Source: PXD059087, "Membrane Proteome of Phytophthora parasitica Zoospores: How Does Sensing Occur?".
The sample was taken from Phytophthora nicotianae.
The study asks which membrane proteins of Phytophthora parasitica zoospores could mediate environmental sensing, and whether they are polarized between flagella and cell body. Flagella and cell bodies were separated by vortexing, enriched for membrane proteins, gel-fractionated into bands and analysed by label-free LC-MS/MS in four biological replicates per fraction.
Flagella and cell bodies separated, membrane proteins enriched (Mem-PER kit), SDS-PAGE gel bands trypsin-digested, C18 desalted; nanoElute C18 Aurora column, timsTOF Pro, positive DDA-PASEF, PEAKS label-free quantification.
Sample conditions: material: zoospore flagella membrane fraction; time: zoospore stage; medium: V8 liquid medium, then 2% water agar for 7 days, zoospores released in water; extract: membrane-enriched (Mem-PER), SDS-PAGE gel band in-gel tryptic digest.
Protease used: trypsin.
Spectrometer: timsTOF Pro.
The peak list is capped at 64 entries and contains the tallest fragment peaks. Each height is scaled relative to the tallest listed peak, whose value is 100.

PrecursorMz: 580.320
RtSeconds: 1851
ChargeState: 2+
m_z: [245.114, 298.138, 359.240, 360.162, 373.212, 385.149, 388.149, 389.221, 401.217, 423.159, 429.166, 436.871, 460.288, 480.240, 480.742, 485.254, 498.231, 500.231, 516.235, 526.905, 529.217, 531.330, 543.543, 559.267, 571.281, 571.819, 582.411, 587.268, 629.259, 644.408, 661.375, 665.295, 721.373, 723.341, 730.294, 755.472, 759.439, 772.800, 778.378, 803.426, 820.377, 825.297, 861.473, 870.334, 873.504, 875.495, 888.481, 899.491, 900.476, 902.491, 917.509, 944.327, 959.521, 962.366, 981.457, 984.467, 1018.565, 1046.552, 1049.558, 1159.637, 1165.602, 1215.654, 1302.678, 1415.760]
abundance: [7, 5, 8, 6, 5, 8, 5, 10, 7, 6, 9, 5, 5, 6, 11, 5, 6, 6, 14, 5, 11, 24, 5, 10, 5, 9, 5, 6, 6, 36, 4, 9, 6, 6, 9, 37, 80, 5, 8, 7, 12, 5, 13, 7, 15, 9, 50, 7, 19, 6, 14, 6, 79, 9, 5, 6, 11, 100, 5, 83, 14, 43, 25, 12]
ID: ISAEDLATALR 99%
Modifications: none
Calculated monoisotopic mass: 1158.6245 Da
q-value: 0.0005
Precursor neutral mass: 1158.625 Da
Stretches of unproven order: A9-R11
Peak labels: {"359.240": "y(3)", "460.288": "y(4)", "516.235": "b(5)", "531.330": "y(5)", "644.408": "y(6)", "759.439": "y(7)", "888.481": "y(8)", "959.521": "y(9)", "1046.552": "y(10)", "1159.637": "precursor"}